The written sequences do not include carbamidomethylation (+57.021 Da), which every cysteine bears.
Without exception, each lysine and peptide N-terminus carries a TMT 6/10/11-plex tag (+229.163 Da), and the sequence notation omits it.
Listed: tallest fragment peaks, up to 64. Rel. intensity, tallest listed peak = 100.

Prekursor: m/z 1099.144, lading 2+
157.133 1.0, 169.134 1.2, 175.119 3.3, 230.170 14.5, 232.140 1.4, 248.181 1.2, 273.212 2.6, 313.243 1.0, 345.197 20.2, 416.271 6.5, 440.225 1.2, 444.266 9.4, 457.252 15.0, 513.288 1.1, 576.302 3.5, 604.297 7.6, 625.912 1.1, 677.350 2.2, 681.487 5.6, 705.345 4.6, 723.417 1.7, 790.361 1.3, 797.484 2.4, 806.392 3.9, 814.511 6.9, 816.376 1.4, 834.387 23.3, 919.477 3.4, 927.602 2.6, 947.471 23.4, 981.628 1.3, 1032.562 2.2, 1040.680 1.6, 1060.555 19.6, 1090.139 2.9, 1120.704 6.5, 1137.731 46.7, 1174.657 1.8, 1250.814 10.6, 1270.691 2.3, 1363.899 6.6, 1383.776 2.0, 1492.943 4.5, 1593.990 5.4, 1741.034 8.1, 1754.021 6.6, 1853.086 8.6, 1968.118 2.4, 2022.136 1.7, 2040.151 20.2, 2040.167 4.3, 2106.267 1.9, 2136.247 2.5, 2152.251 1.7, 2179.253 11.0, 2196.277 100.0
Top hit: DVCTELLPLIKPQGR
Reliability: firm
Calculated mass: 2196.2706 Da
Explained intensity: 65%
Bonds covered: 13 of 14
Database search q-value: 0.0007
Organism: Homo sapiens
Observed mass: 2196.273 Da
Stretches of unproven order: P12-Q13
Fragment assignments: 175.119 (y1); 230.170 (whole tag); 232.140 (y2); 345.197 (b1); 416.271 (a2); 440.225 (y4-17); 444.266 (b2); 457.252 (y4); 576.302 (a3); 604.297 (b3); 625.912 (y9^2); 677.350 (a4); 681.487 (internal PLIK); 705.345 (b4); 806.392 (a5); 814.511 (y5); 816.376 (b5-18); 834.387 (b5); 919.477 (a6); 927.602 (y6); 947.471 (b6); 1032.562 (a7); 1040.680 (y7); 1060.555 (b7); 1090.139 (prec-18^2); 1120.704 (y8-17); 1137.731 (y8); 1250.814 (y9); 1270.691 (b9); 1363.899 (y10); 1383.776 (b10); 1492.943 (y11); 1593.990 (y12); 1741.034 (b11); 1754.021 (y13); 1853.086 (y14)

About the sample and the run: Source species: Homo sapiens. The sample: material: esophageal biopsy; multiplexed: Barrett's esophagus, paired adjacent normal and non-Barrett's control biopsies. The digest was prepared with trypsin. Analysis was carried out on Q Exactive HF-X. Where isotope peaks gave a fragment's charge, it was converted to its singly charged m/z.